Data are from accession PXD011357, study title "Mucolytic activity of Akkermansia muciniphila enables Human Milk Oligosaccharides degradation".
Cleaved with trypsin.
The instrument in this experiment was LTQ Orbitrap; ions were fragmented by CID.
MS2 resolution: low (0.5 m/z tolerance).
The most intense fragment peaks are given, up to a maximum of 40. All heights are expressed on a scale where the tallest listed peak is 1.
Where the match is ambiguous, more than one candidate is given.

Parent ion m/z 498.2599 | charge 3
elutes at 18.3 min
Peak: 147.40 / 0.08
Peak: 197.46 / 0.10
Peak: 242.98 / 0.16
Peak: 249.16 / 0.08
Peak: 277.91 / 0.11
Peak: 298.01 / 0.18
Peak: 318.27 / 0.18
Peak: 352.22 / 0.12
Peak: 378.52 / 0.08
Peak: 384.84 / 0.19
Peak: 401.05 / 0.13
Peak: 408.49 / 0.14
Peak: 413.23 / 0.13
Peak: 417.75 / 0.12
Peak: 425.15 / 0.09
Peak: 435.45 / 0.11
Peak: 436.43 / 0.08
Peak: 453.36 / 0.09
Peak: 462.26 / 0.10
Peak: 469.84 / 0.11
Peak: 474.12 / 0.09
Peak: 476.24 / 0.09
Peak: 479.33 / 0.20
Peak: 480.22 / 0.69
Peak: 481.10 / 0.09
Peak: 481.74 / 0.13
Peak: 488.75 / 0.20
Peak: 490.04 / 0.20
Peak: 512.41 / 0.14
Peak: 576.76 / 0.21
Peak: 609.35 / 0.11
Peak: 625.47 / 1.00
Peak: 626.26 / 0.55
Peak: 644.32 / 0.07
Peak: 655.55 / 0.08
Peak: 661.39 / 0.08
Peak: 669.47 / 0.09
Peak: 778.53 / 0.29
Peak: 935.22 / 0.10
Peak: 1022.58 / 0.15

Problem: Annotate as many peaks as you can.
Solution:
625.47  y12++
576.76  y11++
384.84  y11+++
242.98  b2
1022.58  y10
512.41  y4
417.75  y12+++
609.35  y5
453.36  b4-H2O
425.15  y8++
147.40  y1

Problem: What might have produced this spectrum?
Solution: LEVESSAPAPLHDK
Probability: 99%

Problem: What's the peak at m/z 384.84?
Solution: m/z 384.84 is y11+++: the last 11 residues (ESSAPAPLHDK), charge 3+.

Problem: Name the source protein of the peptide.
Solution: Polyphosphate kinase (ppk, B2UQN5), residues 256 to 269.

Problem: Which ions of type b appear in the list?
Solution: b2.